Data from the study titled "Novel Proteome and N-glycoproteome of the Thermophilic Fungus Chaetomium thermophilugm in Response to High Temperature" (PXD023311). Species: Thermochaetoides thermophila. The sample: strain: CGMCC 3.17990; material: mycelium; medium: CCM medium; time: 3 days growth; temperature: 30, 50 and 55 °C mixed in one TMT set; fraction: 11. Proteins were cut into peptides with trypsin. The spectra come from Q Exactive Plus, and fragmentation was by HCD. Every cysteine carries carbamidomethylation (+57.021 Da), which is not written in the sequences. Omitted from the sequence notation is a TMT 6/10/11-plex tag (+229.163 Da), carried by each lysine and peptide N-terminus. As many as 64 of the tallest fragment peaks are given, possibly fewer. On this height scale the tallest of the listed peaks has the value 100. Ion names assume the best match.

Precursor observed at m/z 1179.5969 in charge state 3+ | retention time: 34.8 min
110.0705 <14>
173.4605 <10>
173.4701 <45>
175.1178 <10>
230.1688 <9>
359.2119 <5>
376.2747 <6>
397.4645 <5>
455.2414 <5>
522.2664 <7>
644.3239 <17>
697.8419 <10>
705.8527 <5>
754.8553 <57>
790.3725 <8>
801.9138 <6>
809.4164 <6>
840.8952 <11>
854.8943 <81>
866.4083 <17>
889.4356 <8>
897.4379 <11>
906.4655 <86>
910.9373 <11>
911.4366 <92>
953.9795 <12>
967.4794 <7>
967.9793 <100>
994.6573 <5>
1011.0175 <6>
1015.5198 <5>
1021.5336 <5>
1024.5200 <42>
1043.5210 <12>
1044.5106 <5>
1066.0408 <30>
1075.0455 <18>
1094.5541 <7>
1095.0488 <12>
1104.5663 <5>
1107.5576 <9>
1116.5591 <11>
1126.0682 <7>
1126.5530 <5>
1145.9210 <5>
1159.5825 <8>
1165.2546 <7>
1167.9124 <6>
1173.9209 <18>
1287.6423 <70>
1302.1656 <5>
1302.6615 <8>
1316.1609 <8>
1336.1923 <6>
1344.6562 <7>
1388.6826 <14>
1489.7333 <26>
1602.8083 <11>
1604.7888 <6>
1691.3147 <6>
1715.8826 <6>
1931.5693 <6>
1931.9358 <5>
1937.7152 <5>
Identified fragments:
y1: 175.12
y7: 809.42
y8: 906.47
y9: 1043.52
y9++: 522.27
y11: 1287.64
y11++: 644.32
y12: 1388.68
y13: 1489.73
y14: 1602.81
y14++: 801.91
y23++: 1336.19
b1: 359.21
b6: 866.41
b11++: 754.86
b12++: 790.37
b13++: 854.89
b14++: 911.44
b15++: 967.98
b16++: 1024.52
b17++: 1075.05
b21++: 1316.16
y8-NH3: 889.44
b16-H2O++: 1015.52
b17-H2O++: 1066.04
b18-H2O++: 1116.56
p-NH3+++: 1173.92
imm(H): 110.07
whole tag: 230.17
Rank 1: EGSTFDRELEDAEIIITTPFHPGYLTAER (prob. 99%)
Elemental formula: C155[13C]4H243N38[15N]O52; Theoretical neutral mass: 3535.7674 Da; Mass error: +0.4 ppm; Explained intensity: 74%; Backbone bonds with an ion: 14 of 28; Source protein: Formate dehydrogenase (FDH, G0SGU4); Location: 51-79